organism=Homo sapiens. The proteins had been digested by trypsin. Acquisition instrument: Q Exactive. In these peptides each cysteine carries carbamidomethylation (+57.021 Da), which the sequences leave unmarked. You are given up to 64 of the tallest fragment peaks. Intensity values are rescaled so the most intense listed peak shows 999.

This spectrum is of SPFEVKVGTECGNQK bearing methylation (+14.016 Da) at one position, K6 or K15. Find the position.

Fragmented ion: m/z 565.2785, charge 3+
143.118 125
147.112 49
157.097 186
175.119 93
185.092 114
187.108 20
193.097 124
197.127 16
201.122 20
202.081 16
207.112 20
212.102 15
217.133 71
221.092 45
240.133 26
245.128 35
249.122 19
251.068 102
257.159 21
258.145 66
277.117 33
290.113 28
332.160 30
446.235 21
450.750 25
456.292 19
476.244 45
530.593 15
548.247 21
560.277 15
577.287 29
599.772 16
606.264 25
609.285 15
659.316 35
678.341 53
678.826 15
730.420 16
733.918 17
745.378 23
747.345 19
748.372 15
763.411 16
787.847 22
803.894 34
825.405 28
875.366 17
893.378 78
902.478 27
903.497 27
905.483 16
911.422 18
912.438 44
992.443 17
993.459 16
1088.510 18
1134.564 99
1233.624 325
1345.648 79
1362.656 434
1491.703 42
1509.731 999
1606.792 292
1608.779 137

The modification sits at K6, so the peptide is SPFEVK[Methyl]VGTECGNQK. Supporting ion data: y1 at 147.112, y5 at 606.264 and y8 at 893.378. Fit: K6, not K15.

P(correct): 90%
Fragment assignments: 147.11 = y1, 157.10 = a2, 185.09 = b2, 217.13 = PF-CO internal, 245.13 = PF internal, 249.12 = FE-CO internal, 257.16 = y2-H2O, 258.15 = y2-NH3, 277.12 = FE internal, 332.16 = b3, 446.24 = y4, 606.26 = y5, 803.89 = y14++, 875.37 = y8-H2O, 893.38 = y8, 992.44 = y9, 1134.56 = y10, 1233.62 = y11, 1345.65 = y12-NH3, 1362.66 = y12, 1509.73 = y13, 1606.79 = y14